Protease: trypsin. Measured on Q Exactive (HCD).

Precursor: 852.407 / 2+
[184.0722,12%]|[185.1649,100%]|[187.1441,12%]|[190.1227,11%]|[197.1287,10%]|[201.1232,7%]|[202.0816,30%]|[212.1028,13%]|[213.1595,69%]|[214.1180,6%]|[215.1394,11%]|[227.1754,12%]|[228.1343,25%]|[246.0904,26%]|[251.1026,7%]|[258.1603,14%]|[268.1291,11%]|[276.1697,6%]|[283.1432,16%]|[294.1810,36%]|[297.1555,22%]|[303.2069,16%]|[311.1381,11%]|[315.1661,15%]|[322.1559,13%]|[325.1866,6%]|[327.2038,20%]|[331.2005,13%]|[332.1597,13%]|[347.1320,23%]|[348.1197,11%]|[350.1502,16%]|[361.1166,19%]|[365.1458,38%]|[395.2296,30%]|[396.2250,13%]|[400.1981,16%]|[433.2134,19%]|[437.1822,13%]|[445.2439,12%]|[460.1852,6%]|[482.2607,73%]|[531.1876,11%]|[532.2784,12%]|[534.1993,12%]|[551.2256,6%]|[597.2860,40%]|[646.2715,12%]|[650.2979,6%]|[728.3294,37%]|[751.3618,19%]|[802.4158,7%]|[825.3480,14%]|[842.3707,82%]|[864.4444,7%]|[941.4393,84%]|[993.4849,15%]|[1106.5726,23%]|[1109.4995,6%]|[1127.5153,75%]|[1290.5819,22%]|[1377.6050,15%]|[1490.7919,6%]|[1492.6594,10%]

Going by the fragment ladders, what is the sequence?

The neutral mass calculated from the precursor m/z 852.407 and charge 2+ is 1702.799 Da.

y series, C-terminal residue first, counted from water plus a proton (19.018):
y2 294.1810: +275.1632 = a gap (could be F + K, in either order)
y3 395.2296: +101.0486 = T
y4 482.2607: +87.0311 = S
y5 597.2860: +115.0253 = D
y6 728.3294: +131.0434 = M
y7 842.3707: +114.0413 = N
y8 941.4393: +99.0686 = V
y9 1127.5153: +186.0760 = W
y10 1290.5819: +163.0666 = Y
y11 1377.6050: +87.0231 = S
Spacing between the final y ion and MH+: 326.20 = residues left unassigned

Reading the b ions from the N-terminus, with a proton (1.007) as the start:
b2 213.1595: +212.1522 = a gap (could be L/I + V, in either order)
b3 327.2038: +114.0443 = N

Result: (212.1522 Da)NSYWVNMDST(275.1632 Da), incomplete where a mass is shown.

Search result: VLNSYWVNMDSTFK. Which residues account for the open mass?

- VL: calculated 212.152, observed 212.1522
- FK: calculated 275.163, observed 275.1632
Peptide mass: 1702.802 Da (calculated).

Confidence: high
Assigned peaks:
int(NS-H2O)	184.0722
a2	185.1649
int(NS)	202.0816
b2	213.1595
int(VN)	214.1180
int(LN)	228.1343
int(NM)	246.0904
int(SY)	251.1026
y2-H2O	276.1697
y2	294.1810
int(LNS-H2O)	297.1555
int(LNS)	315.1661
int(YW-CO)	322.1559
b3	327.2038
int(NSY-H2O)	347.1320
int(YW)	350.1502
int(NMD)	361.1166
int(NSY)	365.1458
y3	395.2296
b4-H2O	396.2250
int(WVN)	400.1981
int(SYW)	437.1822
int(VNMD)	460.1852
y4	482.2607
int(NSYW)	551.2256
y5	597.2860
y6	728.3294
y7-NH3	825.3480
y7	842.3707
y8	941.4393
y9-H2O	1109.4995
y9	1127.5153
y10	1290.5819
y11	1377.6050